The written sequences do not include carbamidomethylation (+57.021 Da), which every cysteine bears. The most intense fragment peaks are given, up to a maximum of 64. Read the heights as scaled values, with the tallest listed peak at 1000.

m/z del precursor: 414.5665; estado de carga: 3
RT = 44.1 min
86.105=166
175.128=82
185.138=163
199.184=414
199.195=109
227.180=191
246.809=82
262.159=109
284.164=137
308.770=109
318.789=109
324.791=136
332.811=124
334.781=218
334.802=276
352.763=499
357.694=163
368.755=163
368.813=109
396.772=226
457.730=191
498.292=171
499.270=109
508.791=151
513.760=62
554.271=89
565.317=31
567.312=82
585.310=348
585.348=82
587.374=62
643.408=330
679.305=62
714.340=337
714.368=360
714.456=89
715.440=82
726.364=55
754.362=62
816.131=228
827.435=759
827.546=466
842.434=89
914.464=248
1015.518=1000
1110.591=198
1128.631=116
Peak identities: y2 at 262.159, y4 at 498.292, y5 at 585.310, y6 at 714.340, y6²⁺ at 357.694, y7 at 827.435, y8 at 914.464, y8²⁺ at 457.730, y9 at 1015.518, y10 at 1128.631, b2 at 227.180, y5-H2O at 567.312, y5-H2O²⁺ at 284.164, y9-H2O²⁺ at 499.270, y10-H2O at 1110.591, a2 at 199.184
Top hit: LLTSIESHVSR
ID confidence: secure, 99%
Backbone bonds with an ion: 8 of 10 | Order not shown by the fragments: H8-V9, S10-R11

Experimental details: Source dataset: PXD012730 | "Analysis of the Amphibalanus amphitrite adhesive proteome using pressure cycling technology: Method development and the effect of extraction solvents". The sample was sourced from Amphibalanus amphitrite. Sample conditions: material: adhesive (gummy glue). Digestion: trypsin. Instrument for these spectra: TripleTOF 5600.